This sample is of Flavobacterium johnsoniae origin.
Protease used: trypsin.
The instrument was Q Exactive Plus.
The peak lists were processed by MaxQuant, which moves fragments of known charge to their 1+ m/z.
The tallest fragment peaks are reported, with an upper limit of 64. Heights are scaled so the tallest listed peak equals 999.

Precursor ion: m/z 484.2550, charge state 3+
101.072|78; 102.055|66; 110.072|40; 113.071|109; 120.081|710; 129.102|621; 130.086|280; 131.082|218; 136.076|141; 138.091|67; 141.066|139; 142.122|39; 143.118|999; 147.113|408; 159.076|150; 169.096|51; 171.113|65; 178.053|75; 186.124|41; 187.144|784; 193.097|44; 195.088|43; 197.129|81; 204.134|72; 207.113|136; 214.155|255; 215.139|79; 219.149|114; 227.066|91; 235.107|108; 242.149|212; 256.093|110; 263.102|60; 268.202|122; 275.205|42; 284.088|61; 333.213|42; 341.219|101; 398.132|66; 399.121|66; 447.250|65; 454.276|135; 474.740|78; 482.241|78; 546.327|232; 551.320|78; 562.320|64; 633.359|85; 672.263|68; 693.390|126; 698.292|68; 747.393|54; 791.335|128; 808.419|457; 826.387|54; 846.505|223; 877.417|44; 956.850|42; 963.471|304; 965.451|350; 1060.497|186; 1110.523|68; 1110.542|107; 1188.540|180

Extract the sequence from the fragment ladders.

The 3+ precursor at m/z 484.2550 corresponds to a neutral mass of 1449.743 Da.

y series read C-terminus first; origin at water plus a proton (19.018):
y1 147.113: +128.095 = K
y2 275.205: +128.092 = K
y ion 562.320: +287.115 = a gap that fits T + W (order open)
y ion 633.359: +71.039 = A
y ion 747.393: +114.034 = N
y ion 963.471: +216.078 = a gap that fits D + T, or E + S (order open)
y ion 1110.542: +147.071 = F
Remainder from the last y ion to MH+: 340.21 = a gap of unknown composition

b series from the N-terminal end, starting value H+ (1.007):
b1 171.113: +170.106 = L/I with the terminal +57.02
b2 242.149: +71.036 = A
b3 341.219: +99.070 = V

Result: [Carbamidomethyl]-LAVF{216.078}NA{287.115}KK, incomplete where a mass is shown. L = Leu or Ile.

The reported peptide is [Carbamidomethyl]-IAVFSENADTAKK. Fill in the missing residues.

216.078 = SE (calculated 216.075)
287.115 = DTA (calculated 287.112)
Calculated mass 1449.746 Da; observed 1449.743 Da.

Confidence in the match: probable
Explained peaks: immonium E (102.055), immonium F (120.081), y1-H2O (129.102), y1-NH3 (130.086), a1 (143.118), y1 (147.113), b1 (171.113), a2 (214.155), b2 (242.149), y2 (275.205), b3 (341.219), y9++ (482.241), y5 (562.320), y6 (633.359), y7 (747.393), y9 (963.471), y10 (1110.542)